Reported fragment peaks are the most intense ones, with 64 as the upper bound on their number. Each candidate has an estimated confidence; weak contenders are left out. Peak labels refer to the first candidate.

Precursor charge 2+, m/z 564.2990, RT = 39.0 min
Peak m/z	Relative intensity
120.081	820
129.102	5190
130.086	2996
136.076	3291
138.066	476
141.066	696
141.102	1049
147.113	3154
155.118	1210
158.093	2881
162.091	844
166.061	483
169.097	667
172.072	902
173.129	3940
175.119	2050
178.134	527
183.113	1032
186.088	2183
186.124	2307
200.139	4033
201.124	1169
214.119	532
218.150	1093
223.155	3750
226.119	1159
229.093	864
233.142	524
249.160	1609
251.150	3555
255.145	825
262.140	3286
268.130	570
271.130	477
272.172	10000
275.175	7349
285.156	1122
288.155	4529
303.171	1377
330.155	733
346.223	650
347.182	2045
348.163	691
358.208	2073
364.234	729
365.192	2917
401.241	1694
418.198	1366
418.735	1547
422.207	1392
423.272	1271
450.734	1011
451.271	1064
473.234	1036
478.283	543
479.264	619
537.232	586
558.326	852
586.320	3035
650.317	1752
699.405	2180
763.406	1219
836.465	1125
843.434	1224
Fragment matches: [(129.10, "y1-H2O"), (130.09, "y1-NH3"), (147.11, "y1"), (200.14, "a2"), (201.12, "y2-NH3"), (218.15, "y2"), (347.18, "b3-H2O"), (348.16, "b3-NH3"), (358.21, "y4-CH4SO"), (364.23, "internal IHI"), (365.19, "b3"), (418.74, "y8-CH4SO++"), (422.21, "y4"), (450.73, "y8++"), (473.23, "y5-CH4SO"), (478.28, "b4"), (479.26, "internal HILD"), (537.23, "y5"), (586.32, "y6-CH4SO"), (650.32, "y6"), (699.41, "y7-CH4SO"), (763.41, "b7"), (836.47, "y8-CH4SO")]
Peptide call: NIHILDGM(+15.99)AK
Estimated confidence: near certain
Modified residues: oxidation on M8; Calculated mass: 1126.5805 Da; Error: +2.6 ppm; Intensity explained: 36%; Residues the ladder does not order: N1-I2

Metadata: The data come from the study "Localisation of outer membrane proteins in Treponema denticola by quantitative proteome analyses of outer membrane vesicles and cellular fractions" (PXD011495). Sample origin: Treponema denticola ATCC 35405. The sample: strain: ATCC 35405. Cleavage enzyme: trypsin. Acquired on Q Exactive.